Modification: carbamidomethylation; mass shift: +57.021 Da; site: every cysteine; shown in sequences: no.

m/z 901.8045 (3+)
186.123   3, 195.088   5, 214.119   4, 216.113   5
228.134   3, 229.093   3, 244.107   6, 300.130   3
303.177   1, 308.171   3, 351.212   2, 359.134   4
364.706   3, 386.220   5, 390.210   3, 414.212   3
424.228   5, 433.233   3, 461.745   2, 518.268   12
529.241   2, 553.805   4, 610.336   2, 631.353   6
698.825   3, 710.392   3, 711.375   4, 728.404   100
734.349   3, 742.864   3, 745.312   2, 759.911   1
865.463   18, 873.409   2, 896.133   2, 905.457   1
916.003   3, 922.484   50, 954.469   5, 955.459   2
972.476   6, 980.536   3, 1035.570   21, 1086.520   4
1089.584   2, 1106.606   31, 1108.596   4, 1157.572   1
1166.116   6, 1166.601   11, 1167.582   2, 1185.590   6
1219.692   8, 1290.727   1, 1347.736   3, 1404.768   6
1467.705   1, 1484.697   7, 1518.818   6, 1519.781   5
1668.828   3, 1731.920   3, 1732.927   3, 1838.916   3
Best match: GLGWDTDKVNVNGGAIAIGHPIGASGAR
Chance of being right: 99%
Modifications: none; Elemental formula: C117H187N37O37; Bond coverage: 21 of 27; Source protein: Beta-ketothiolase (HYPDE_37618, N0BGD4); Location: 333-360; Measured neutral mass: 2702.392 Da; Order taken from the database: G1-G3, T6-D7, G23-A24, G26-R28
Explained peaks:
186.123   3 (int(VN-CO)), 195.088   5 (int(GH)), 214.119   4 (int(VN)), 216.113   5 (int(GW-CO))
228.134   3 (b3), 229.093   3 (int(NGG)), 244.107   6 (int(GW)), 300.130   3 (int(NGGA))
303.177   1 (y3), 308.171   3 (int(IGH)), 351.212   2 (unknown), 359.134   4 (int(GWD))
364.706   3 (y8^2), 386.220   5 (a4), 390.210   3 (y4), 414.212   3 (b4)
424.228   5 (y9-H2O^2), 433.233   3 (y9^2), 461.745   2 (y10^2), 518.268   12 (y6)
529.241   2 (b5), 553.805   4 (y12^2), 610.336   2 (unknown), 631.353   6 (y7)
698.825   3 (b14-NH3^2), 710.392   3 (y8-H2O), 711.375   4 (y8-NH3), 728.404   100 (y8)
734.349   3 (b15-NH3^2), 742.864   3 (b15^2), 745.312   2 (b7), 759.911   1 (y17^2)
865.463   18 (y9), 873.409   2 (b8), 896.133   2 (precursor-NH3^3), 905.457   1 (y10-NH3)
916.003   3 (y20^2), 922.484   50 (y10), 954.469   5 (b9-H2O), 955.459   2 (b9-NH3)
972.476   6 (b9), 980.536   3 (unknown), 1035.570   21 (y11), 1086.520   4 (b10)
1089.584   2 (y12-NH3), 1106.606   31 (y12), 1108.596   4 (unknown), 1157.572   1 (unknown)
1166.116   6 (unknown), 1166.601   11 (unknown), 1167.582   2 (b11-H2O), 1185.590   6 (b11)
1219.692   8 (y13), 1290.727   1 (y14), 1347.736   3 (y15), 1404.768   6 (y16)
1467.705   1 (unknown), 1484.697   7 (b15), 1518.818   6 (y17), 1519.781   5 (unknown)
1668.828   3 (b17), 1731.920   3 (y19), 1732.927   3 (y19 iso1), 1838.916   3 (unknown)

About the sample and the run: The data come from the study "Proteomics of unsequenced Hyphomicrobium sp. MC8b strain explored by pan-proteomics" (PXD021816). The biological source of the sample is Hyphomicrobium sp. MC8b. Conditions of this sample: strain: MC8b; material: cells; medium: mineral minimal medium; time: exponential phase; genome: PRJEB40967. The proteins had been digested by trypsin. MS used: Q Exactive HF.